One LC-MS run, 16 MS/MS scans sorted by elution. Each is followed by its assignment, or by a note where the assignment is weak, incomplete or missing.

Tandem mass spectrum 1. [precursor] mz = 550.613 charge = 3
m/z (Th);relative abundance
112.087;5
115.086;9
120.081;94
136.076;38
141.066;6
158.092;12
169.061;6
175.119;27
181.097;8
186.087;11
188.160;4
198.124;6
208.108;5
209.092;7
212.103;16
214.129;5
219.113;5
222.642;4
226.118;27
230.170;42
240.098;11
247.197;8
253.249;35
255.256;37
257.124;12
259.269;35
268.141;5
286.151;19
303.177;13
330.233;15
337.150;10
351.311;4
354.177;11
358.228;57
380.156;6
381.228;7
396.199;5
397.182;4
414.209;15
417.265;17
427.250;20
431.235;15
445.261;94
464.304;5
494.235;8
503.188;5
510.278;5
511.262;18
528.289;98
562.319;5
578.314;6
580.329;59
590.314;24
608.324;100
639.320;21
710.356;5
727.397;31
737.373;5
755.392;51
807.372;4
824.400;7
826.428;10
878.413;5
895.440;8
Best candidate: [TMT6plex]-QSYFANAQ[Ammonia-loss]PQQR
Reliability: tentative
Other possibilities: [TMT6plex]-QSYFAN[Ammonia-loss]AQPQQR (doubtful); [TMT6plex]-QSYFANAQPQ[Ammonia-loss]QR (doubtful)
Positional isomers that this scan does not fully resolve.
Explained peaks (top candidate): 175.119: y1 | 303.177: y2 | 431.235: y3 | 528.289: y4 | 639.320: y5 | 710.356: y6 | 824.400: y7 | 895.440: y8 | 358.228: b1 | 445.261: b2 | 608.324: b3 | 755.392: b4 | 826.428: b5 | 158.092: y1-NH3 | 286.151: y2-NH3 | 414.209: y3-NH3 | 510.278: y4-H2O | 511.262: y4-NH3 | 807.372: y7-NH3 | 878.413: y8-NH3 | 427.250: b2-H2O | 590.314: b3-H2O | 330.233: a1 | 417.265: a2 | 580.329: a3 | 727.397: a4 | 181.097: Q[Ammonia-loss]P-CO internal | 186.087: AN internal | 198.124: PQ-CO internal | 209.092: Q[Ammonia-loss]P internal | 219.113: FA internal | 226.118: PQ internal | 257.124: QQ internal | 337.150: Q[Ammonia-loss]PQ internal | 354.177: PQQ internal | 112.087: Imm-R-NH3 | 120.081: Imm-F | 136.076: Imm-Y | 230.170: tag ion

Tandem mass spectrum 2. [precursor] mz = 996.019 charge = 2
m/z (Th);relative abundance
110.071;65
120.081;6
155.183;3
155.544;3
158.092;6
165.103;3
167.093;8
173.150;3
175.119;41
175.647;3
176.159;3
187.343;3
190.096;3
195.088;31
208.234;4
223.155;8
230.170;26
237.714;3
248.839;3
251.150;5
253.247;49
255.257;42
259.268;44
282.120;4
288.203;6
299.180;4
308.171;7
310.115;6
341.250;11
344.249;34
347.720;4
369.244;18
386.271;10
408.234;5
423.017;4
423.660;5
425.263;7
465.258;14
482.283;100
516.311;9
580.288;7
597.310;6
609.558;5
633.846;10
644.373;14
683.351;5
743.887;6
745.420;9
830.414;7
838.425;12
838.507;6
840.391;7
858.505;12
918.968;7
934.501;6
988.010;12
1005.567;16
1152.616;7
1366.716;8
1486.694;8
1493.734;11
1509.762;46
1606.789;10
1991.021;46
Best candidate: [TMT6plex]-RFQTLFENEN[Deamidated]GHIR
Reliability: confident
Other possibilities: none in contention
Formula: C85[13C]4H136N25[15N]O26
Stretches of unproven order: F2-E7, N8-E9
Explained peaks: 175.119: y1 | 288.203: y2 | 425.263: y3 | 482.283: y4 | 597.310: y5 | 840.391: y7 | 386.271: b1 | 1509.762: b10 | 158.092: y1-NH3 | 408.234: y3-NH3 | 465.258: y4-NH3 | 580.288: y5-NH3 | 516.311: b2-NH3 | 644.373: b3-NH3 | 745.420: b4-NH3 | 858.505: b5-NH3 | 1005.567: b6-NH3 | 1991.021: p | 167.093: GH-CO internal | 195.088: GH internal | 223.155: HI-CO internal | 251.150: HI internal | 308.171: GHI internal | 310.115: N[Deamidated]GH internal | 110.071: Imm-H | 120.081: Imm-F | 230.170: tag ion

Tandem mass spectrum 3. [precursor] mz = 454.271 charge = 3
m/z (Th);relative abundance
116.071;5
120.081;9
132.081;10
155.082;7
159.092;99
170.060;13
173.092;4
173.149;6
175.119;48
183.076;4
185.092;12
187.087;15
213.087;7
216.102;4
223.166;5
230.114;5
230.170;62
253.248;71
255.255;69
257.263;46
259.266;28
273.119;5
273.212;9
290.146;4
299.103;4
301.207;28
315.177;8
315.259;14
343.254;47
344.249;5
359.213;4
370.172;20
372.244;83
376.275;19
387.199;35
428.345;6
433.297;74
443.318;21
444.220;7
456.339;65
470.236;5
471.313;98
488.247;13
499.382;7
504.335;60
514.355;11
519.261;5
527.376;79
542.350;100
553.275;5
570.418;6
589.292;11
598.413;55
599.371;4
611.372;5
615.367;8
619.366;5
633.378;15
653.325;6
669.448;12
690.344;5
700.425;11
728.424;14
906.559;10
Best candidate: [TMT6plex]-LLAAATTTPDR selected as M+2
Reliability: confident
Other possibilities: none in contention
Formula: C56[13C]4H104N15[15N]O19
Stretches of unproven order: none
Explained peaks: 175.119: y1 | 290.146: y2 | 387.199: y3 | 488.247: y4 | 589.292: y5 | 690.344: y6 | 343.254: b1 | 456.339: b2 | 527.376: b3 | 598.413: b4 | 669.448: b5 | 273.119: y2-NH3 | 370.172: y3-NH3 | 470.236: y4-H2O | 315.259: a1 | 428.345: a2 | 499.382: a3 | 570.418: a4 | 230.170: tag ion
Looks chimeric with: [TMT6plex]-AAVAWEAGK[TMT6plex] (3+, m/z 454.27): 372.244: b2 | 376.275: y1 | 433.297: y2 | 471.313: b3 | 504.335: y3 | 542.350: b4 | 633.378: y4 | 728.424: b5

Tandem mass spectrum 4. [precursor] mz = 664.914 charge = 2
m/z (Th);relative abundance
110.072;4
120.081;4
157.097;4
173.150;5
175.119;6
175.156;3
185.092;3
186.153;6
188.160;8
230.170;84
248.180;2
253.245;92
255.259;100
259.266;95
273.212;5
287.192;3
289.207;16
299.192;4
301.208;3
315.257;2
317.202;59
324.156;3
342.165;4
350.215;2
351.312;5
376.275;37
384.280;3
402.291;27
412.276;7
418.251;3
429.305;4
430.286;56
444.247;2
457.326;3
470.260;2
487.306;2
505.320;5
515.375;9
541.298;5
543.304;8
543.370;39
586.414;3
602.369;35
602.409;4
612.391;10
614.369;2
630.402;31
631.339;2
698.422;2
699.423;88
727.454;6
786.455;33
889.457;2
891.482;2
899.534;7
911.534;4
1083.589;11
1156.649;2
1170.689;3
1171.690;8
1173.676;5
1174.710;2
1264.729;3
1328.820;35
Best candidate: [TMT6plex]-SIISPPEK[TMT6plex]
Reliability: confident
Other possibilities: none in contention
Formula: C55[13C]8H107N11[15N]2O17
Stretches of unproven order: none
Explained peaks: 376.275: y1 | 505.320: y2 | 602.369: y3 | 699.423: y4 | 350.215: y4 2+ | 786.455: y5 | 899.534: y6 | 317.202: b1 | 430.286: b2 | 543.370: b3 | 630.402: b4 | 727.454: b5 | 487.306: y2-H2O | 412.276: b2-H2O | 612.391: b4-H2O | 289.207: a1 | 402.291: a2 | 515.375: a3 | 602.409: a4 | 1328.820: p | 157.097: SP-CO internal | 185.092: SP internal | 324.156: PPE internal | 230.170: tag ion

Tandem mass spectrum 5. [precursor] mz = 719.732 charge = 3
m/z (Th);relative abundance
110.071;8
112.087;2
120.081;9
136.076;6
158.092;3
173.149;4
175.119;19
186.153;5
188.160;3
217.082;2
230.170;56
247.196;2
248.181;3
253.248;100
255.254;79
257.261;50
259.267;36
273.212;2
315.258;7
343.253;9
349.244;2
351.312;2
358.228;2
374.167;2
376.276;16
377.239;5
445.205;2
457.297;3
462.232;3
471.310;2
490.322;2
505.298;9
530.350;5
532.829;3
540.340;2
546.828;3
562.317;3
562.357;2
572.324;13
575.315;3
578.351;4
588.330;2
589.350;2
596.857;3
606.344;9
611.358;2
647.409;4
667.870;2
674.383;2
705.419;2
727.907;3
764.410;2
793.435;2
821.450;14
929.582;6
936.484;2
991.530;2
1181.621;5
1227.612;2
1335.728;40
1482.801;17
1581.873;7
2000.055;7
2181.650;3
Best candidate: [TMT6plex]-LNDK[TMT6plex]YQDFVIASER selected as M+1
Reliability: confident
Other possibilities: none in contention
Formula: C91[13C]8H156N22[15N]2O29
Organism: Pisum sativum
Stretches of unproven order: A11-E13
Explained peaks: 175.119: y1 | 462.232: y4 | 575.315: y5 | 674.383: y6 | 821.450: y7 | 936.484: y8 | 1227.612: y10 | 343.253: b1 | 457.297: b2 | 572.324: b3 | 929.582: b4 | 546.828: b5 2+ | 1335.728: b7 | 1482.801: b8 | 1581.873: b9 | 991.530: b13 2+ | 158.092: y1-NH3 | 374.167: y3-NH3 | 445.205: y4-NH3 | 315.258: a1 | 764.410: DK[TMT6plex]YQ internal | 112.087: Imm-R-NH3 | 120.081: Imm-F | 136.076: Imm-Y | 230.170: tag ion

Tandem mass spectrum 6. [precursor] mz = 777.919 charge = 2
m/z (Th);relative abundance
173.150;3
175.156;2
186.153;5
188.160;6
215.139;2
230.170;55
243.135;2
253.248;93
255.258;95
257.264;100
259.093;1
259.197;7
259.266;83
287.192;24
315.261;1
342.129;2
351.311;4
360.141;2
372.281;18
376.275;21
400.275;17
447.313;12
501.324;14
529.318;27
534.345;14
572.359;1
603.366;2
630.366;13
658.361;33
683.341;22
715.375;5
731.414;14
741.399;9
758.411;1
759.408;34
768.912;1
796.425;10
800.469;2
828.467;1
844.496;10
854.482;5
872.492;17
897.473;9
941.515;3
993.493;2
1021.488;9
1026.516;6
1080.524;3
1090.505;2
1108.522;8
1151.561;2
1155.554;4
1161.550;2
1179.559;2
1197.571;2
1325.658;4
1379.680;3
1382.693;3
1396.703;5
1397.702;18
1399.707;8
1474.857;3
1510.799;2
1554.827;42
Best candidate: [+229.1629]-GLEETIC[+45.9877]SAK[+229.1629]
Reliability: fairly confident
Other possibilities: none in contention
Explained peaks: 376.275: y1 | 447.313: y2 | 534.345: y3 | 683.341: y4 | 796.425: y5 | 897.473: y6 | 1026.516: y7 | 1155.554: y8 | 287.192: b1 | 400.275: b2 | 529.318: b3 | 658.361: b4 | 759.408: b5 | 872.492: b6 | 1021.488: b7 | 1108.522: b8 | 1179.559: b9 | 741.399: b5-H2O | 854.482: b6-H2O | 1090.505: b8-H2O | 1161.550: b9-H2O | 259.197: a1 | 372.281: a2 | 501.324: a3 | 630.366: a4 | 731.414: a5 | 844.496: a6 | 993.493: a7 | 1080.524: a8 | 1151.561: a9 | 768.912: p-H2O 2+ | 1554.827: p | 342.129: EET-H2O internal | 360.141: EET internal | 230.170: tag ion

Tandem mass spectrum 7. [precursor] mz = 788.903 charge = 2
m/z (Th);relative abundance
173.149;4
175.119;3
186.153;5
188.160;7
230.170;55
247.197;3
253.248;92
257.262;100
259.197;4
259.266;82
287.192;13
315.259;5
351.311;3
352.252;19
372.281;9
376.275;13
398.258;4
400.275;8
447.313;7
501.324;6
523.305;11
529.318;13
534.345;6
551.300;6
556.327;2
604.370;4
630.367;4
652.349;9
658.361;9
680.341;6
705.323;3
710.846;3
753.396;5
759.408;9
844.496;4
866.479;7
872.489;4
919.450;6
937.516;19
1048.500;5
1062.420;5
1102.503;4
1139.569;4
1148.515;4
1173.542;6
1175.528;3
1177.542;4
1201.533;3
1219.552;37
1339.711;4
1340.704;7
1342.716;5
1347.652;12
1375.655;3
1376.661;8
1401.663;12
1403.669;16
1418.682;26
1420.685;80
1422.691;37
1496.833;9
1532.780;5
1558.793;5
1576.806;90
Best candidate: [TMT6plex]-GEIETNDVHRR with a sodium ion in place of a proton (+21.982 Da); the site is not settled
Reliability: tentative
Other possibilities: none in contention
Explained peaks: 175.119: y1 | 919.450: y7 | 287.192: b1 | 529.318: b3 | 658.361: b4 | 759.408: b5 | 259.197: a1 | 501.324: a3 | 630.367: a4 | 1576.806: p | 230.170: tag ion

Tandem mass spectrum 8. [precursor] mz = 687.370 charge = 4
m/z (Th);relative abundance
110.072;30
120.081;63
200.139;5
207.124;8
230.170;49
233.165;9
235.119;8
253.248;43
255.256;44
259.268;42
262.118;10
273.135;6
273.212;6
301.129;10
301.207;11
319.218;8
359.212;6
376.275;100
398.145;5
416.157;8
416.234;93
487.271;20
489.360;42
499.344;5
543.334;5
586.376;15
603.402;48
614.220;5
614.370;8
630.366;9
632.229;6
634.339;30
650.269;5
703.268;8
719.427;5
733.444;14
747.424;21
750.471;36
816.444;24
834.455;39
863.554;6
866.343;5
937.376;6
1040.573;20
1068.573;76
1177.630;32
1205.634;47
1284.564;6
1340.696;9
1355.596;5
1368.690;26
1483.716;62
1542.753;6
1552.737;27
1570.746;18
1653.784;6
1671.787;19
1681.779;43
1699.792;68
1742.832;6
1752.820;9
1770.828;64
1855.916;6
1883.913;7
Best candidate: [TMT6plex]-AN[Deamidated]AFLSPHHYDSEAILFNIK[TMT6plex]
Reliability: confident
Other possibilities: none in contention
Formula: C122[13C]8H194N28[15N]2O35
Organism: Pisum sativum
Stretches of unproven order: P7-H8
Explained peaks: 376.275: y1 | 489.360: y2 | 603.402: y3 | 750.471: y4 | 863.554: y5 | 301.207: b1 | 416.234: b2 | 487.271: b3 | 634.339: b4 | 747.424: b5 | 834.455: b6 | 1068.573: b8 | 1205.634: b9 | 1368.690: b10 | 1483.716: b11 | 1570.746: b12 | 1699.792: b13 | 1770.828: b14 | 1883.913: b15 | 586.376: y3-NH3 | 733.444: y4-NH3 | 816.444: b6-H2O | 1552.737: b12-H2O | 1681.779: b13-H2O | 1752.820: b14-H2O | 273.212: a1 | 719.427: a5 | 1040.573: a8 | 1177.630: a9 | 1340.696: a10 | 1542.753: a12 | 1671.787: a13 | 1742.832: a14 | 1855.916: a15 | 207.124: PH-CO internal | 235.119: PH internal | 262.118: FN internal | 273.135: HY-CO internal | 301.129: HY internal | 416.157: HYD internal | 650.269: PHHYD internal | 110.072: Imm-H | 120.081: Imm-F | 230.170: tag ion

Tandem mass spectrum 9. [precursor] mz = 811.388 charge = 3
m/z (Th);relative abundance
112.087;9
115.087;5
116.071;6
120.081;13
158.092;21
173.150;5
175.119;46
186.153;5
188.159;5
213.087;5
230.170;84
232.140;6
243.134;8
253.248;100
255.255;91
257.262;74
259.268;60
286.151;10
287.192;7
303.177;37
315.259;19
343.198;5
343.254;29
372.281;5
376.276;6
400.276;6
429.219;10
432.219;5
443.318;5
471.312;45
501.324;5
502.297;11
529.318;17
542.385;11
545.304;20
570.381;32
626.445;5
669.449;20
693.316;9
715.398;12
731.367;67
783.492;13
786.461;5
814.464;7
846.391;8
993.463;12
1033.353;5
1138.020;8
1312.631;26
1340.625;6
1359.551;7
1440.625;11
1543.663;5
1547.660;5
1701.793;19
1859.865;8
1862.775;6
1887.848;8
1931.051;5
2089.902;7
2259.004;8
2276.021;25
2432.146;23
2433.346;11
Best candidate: unidentified

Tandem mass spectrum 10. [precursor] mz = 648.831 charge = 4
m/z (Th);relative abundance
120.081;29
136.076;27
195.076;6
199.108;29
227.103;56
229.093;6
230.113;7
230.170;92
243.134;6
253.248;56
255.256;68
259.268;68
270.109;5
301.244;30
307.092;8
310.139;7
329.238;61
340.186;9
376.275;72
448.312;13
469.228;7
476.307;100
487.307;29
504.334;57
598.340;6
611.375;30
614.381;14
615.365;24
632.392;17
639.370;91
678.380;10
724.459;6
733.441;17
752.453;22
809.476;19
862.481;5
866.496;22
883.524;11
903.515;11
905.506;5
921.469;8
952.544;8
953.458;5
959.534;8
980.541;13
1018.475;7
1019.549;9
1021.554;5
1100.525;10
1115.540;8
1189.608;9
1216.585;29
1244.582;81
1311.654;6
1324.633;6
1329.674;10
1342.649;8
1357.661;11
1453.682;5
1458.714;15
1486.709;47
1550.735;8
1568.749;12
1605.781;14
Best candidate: [TMT6plex]-VFYLGGNPEIEFPETQQK[TMT6plex] and a calcium ion in place of two protons (+37.947 Da), position not fixed by the fragments
Reliability: fairly confident
Other possibilities: none in contention
Explained peaks: 376.275: y1 | 504.334: y2 | 632.392: y3 | 733.441: y4 | 862.481: y5 | 959.534: y6 | 329.238: b1 | 476.307: b2 | 639.370: b3 | 752.453: b4 | 809.476: b5 | 866.496: b6 | 980.541: b7 | 1244.582: b9 | 1357.661: b10 | 1486.709: b11 | 487.307: y2-NH3 | 614.381: y3-H2O | 615.365: y3-NH3 | 301.244: a1 | 448.312: a2 | 611.375: a3 | 724.459: a4 | 952.544: a7 | 1216.585: a9 | 1329.674: a10 | 1458.714: a11 | 199.108: PE-CO internal | 227.103: PE internal | 229.093: GGN internal | 230.113: TQ internal | 243.134: IE internal | 120.081: Imm-F | 136.076: Imm-Y | 230.170: tag ion

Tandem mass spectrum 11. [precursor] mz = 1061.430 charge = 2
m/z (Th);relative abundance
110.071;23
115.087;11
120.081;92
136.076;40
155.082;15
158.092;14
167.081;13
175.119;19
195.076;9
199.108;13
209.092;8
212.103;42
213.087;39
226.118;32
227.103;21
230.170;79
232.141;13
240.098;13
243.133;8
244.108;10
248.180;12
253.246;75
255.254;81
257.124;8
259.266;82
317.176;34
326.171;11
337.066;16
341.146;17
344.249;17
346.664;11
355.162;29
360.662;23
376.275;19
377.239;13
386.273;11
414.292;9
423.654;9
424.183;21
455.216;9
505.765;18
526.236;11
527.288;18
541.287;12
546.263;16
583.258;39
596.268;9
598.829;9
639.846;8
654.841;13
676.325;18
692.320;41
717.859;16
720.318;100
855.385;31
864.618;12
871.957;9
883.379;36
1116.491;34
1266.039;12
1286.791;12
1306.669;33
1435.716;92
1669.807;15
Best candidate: [+229.1629]-FC[+45.9877]GHYPNPDIEYGWC[+45.9877]
Reliability: tentative
Other possibilities: none in contention
Explained peaks: 377.239: b1 | 526.236: b2 | 583.258: b3 | 720.318: b4 | 883.379: b5 | 596.268: b8 2+ | 692.320: a4 | 855.385: a5 | 326.171: PDI internal | 424.183: PNPD internal | 455.216: PDIE internal | 110.071: Imm-H | 120.081: Imm-F | 136.076: Imm-Y | 230.170: tag ion

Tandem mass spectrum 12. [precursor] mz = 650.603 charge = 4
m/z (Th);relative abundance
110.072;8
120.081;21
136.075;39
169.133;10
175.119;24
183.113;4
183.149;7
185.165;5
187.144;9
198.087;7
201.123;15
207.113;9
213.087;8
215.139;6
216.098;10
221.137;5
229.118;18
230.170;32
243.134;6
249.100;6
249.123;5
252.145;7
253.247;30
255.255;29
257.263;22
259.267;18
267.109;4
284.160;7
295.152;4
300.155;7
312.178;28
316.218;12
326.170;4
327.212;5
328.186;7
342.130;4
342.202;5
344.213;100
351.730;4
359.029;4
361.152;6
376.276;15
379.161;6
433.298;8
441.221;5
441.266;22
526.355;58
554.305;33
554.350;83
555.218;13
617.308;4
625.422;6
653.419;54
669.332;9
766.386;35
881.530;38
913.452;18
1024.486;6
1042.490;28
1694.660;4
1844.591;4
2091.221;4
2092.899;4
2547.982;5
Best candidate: [TMT6plex]-NPIVLDLAYNTIEFPDIEHR selected as M+1
Reliability: confident
Other possibilities: none in contention
Formula: C116[13C]4H185N28[15N]O35
Organism: Pisum sativum
Stretches of unproven order: L5-D6, L7-I12
Explained peaks: 175.119: y1 | 312.178: y2 | 441.221: y3 | 554.305: y4 | 669.332: y5 | 766.386: y6 | 913.452: y7 | 1042.490: y8 | 344.213: b1 | 441.266: b2 | 554.350: b3 | 653.419: b4 | 881.530: b6 | 295.152: y2-NH3 | 1024.486: y8-H2O | 316.218: a1 | 526.355: a3 | 625.422: a4 | 187.144: TI-CO internal | 198.087: NT-H2O internal | 201.123: LD-CO internal | 213.087: PD internal | 215.139: TI internal | 216.098: NT internal | 229.118: LD internal | 243.134: IE internal | 249.100: EH-H2O internal | 267.109: EH internal | 300.155: DLA internal | 326.170: PDI internal | 328.186: VLD internal | 342.202: LDL internal | 361.152: YNT-H2O internal | 379.161: YNT internal | 110.072: Imm-H | 120.081: Imm-F | 136.075: Imm-Y | 230.170: tag ion

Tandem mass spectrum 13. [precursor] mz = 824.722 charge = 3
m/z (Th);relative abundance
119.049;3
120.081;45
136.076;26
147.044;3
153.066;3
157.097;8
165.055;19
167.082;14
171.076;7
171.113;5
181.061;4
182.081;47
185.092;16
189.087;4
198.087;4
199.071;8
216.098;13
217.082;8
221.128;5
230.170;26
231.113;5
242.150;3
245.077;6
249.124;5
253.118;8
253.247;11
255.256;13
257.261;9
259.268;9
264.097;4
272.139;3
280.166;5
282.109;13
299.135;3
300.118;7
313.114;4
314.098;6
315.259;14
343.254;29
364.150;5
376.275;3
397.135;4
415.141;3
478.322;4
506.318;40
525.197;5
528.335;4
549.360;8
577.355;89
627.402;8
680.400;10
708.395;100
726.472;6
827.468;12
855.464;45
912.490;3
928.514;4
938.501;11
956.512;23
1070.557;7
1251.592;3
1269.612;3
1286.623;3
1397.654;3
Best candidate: [TMT6plex]-IYAMFTNTDESTFDPSIGAY
Reliability: confident
Other possibilities: none in contention
Formula: C109[13C]4H163N22[15N]O37S
Organism: Pisum sativum
Stretches of unproven order: T8-D9, E10-G18
Explained peaks: 182.081: y1 | 253.118: y2 | 343.254: b1 | 506.318: b2 | 577.355: b3 | 708.395: b4 | 855.464: b5 | 956.512: b6 | 1070.557: b7 | 1286.623: b9 | 938.501: b6-H2O | 1269.612: b9-NH3 | 1397.654: b10-H2O | 315.259: a1 | 478.322: a2 | 549.360: a3 | 680.400: a4 | 827.468: a5 | 928.514: a6 | 157.097: PS-CO internal | 167.082: PS-H2O internal | 171.076: ST-H2O internal | 171.113: IG internal | 185.092: PS internal | 189.087: ST internal | 198.087: TN-H2O internal | 199.071: TD-H2O internal | 216.098: TN internal | 217.082: TD internal | 221.128: FT-CO internal | 231.113: FT-H2O internal | 242.150: IGA internal | 245.077: DE internal | 249.124: FT internal | 282.109: DPS-H2O internal | 300.118: DPS internal | 364.150: TFD internal | 120.081: Imm-F | 136.076: Imm-Y | 230.170: tag ion

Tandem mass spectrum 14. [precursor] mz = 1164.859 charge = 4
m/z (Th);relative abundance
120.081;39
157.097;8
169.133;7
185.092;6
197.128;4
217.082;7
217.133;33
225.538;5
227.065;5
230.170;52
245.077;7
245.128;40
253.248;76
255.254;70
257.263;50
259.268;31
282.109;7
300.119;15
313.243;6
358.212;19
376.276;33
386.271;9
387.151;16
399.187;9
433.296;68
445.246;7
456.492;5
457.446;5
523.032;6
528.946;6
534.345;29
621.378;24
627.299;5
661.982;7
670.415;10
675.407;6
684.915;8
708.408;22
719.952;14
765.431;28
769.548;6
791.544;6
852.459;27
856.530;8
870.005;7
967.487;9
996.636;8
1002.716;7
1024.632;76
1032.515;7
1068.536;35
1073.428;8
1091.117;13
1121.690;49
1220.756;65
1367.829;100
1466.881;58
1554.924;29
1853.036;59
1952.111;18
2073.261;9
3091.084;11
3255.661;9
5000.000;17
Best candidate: [TMT6plex]-RVPILSEPVFVSPSDVVESDEDFSASPFLLVTDSGSSTGK[TMT6plex] selected as M+1
Reliability: fairly confident
Other possibilities: none in contention
Formula: C202[13C]8H330N46[15N]2O70
Organism: Pisum sativum
Stretches of unproven order: V2-E7, S12-D15, V17-V31
Explained peaks: 376.276: y1 | 433.296: y2 | 534.345: y3 | 621.378: y4 | 708.408: y5 | 765.431: y6 | 852.459: y7 | 967.487: y8 | 1068.536: y9 | 386.271: b1 | 1024.632: b7 | 1121.690: b8 | 1220.756: b9 | 1367.829: b10 | 1466.881: b11 | 1853.036: b15 | 1952.111: b16 | 675.407: b10-H2O 2+ | 996.636: a7 | 157.097: SP-CO internal | 169.133: VP-CO internal | 185.092: SP internal | 197.128: VP internal | 217.082: SE internal | 217.133: PF-CO internal | 227.065: DE-H2O internal | 245.077: DE internal | 245.128: PF internal | 282.109: PSD-H2O internal | 300.119: PSD internal | 358.212: PFL internal | 387.151: SPSD internal | 399.187: PSDV internal | 445.246: SPFL internal | 627.299: PSDVVE internal | 120.081: Imm-F | 230.170: tag ion

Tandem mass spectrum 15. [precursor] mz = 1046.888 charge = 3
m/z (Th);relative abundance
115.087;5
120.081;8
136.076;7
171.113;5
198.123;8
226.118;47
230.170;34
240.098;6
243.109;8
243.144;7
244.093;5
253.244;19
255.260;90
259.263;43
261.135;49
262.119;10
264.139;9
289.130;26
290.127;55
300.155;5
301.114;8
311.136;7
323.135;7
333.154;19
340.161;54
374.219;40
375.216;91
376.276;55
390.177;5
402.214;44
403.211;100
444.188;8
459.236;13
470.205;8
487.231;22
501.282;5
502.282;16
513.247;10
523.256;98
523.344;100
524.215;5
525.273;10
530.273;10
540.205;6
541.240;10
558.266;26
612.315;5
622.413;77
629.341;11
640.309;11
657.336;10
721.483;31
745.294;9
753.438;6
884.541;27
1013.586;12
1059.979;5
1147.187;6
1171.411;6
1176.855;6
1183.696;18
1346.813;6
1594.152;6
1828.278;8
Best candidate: [TMT6plex]-VVPQNFVVAEQAGEEEGLEYVVFK[TMT6plex]
Reliability: fairly confident
Other possibilities: none in contention
Formula: C139[13C]8H226N30[15N]2O43
Stretches of unproven order: V1-V7, V8-A9, E10-E19
Explained peaks: 376.276: y1 | 523.344: y2 | 622.413: y3 | 721.483: y4 | 884.541: y5 | 1013.586: b7 | 1183.696: b9 | 300.155: VAE internal | 340.161: PQN internal | 390.177: QNF internal | 487.231: PQNF internal | 120.081: Imm-F | 136.076: Imm-Y | 230.170: tag ion

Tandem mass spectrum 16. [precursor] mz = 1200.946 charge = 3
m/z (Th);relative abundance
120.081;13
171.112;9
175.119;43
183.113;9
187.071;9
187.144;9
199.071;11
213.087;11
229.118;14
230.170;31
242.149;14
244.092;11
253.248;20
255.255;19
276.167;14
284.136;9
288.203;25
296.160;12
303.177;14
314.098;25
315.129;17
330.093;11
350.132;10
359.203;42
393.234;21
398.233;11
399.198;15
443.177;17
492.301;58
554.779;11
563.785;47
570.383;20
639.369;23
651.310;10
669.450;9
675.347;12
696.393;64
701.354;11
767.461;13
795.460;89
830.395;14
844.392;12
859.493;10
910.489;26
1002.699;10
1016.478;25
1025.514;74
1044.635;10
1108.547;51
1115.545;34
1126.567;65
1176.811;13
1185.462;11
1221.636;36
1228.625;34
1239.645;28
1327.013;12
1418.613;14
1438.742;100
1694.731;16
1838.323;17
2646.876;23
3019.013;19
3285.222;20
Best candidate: [TMT6plex]-YVFGVDDTLQALDAGAVETLIVWENLDM[Oxidation]TR selected as M+1
Reliability: leaning
Other possibilities: [TMT6plex]-YVFGVDDTLQALDAGAVETLIVWEN[Deamidated]LDM[Oxidation]TR (doubtful)
The extra dalton could be deamidation or an isotope peak.
Organism: Pisum sativum
Explained peaks (top candidate): 175.119: y1 | 276.167: y2 | 651.310: y5 | 393.234: b1 | 492.301: b2 | 639.369: b3 | 696.393: b4 | 795.460: b5 | 910.489: b6 | 1025.514: b7 | 1126.567: b8 | 1239.645: b9 | 1438.742: b11 | 359.203: y3-CH4SO | 701.354: y6-CH4SO | 830.395: y7-CH4SO | 1016.478: y8-CH4SO | 1115.545: y9-CH4SO | 1228.625: y22-H2O 2+ | 1108.547: b8-H2O | 1221.636: b9-H2O | 767.461: a5 | 171.112: AV internal | 187.071: DA internal | 229.118: LD internal | 242.149: LQ internal | 244.092: EN internal | 315.129: DAGA internal | 120.081: Imm-F | 230.170: tag ion

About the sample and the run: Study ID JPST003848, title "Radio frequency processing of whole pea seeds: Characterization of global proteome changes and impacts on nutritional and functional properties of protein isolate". The specimen is from Lathyrus oleraceus subsp. oleraceus. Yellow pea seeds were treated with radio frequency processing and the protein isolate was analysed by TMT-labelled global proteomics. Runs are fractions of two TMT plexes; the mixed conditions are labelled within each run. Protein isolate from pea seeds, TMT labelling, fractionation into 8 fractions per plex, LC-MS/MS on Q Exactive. Sample conditions: material: seed protein isolate. Proteolysis: trypsin. Source instrument: Q Exactive.